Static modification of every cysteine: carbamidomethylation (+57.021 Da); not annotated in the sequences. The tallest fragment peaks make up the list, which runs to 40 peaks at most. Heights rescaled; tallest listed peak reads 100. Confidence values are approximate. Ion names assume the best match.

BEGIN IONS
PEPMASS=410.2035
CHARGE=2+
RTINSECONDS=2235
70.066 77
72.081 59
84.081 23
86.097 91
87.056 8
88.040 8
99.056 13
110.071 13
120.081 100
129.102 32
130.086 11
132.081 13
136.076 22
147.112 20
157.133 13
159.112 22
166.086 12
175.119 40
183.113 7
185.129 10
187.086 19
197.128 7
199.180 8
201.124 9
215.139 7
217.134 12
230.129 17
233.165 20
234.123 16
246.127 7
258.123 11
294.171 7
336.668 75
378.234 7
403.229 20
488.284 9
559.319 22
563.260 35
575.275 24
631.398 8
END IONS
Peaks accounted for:
175.119  y1 +R
403.229  y3 +LD
575.275  y5 +GD
336.668  y6^2 +P
217.134  a2
70.066  imm(P)
86.097  imm(L/I)
88.040  imm(D)
120.081  imm(F)
Likeliest peptide: FPGDLDR
Chance of being right: 0.98
Chemical formula: C36H54N10O12
Precursor mass error: +0.2 ppm
Share of listed intensity explained: 48%
Backbone bonds with an ion: 4 of 6
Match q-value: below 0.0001
From protein: Alpha-1,4 glucan phosphorylase (100117812, A0A7M7H8P1)
Residues: 419-425
Measured neutral mass: 818.392 Da
Residues the ladder does not order: G3-D4, L5-D6

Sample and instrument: The sample analysed here came from Nasonia vitripennis. Protease for the digest: trypsin. Note that the instrument was Q Exactive HF.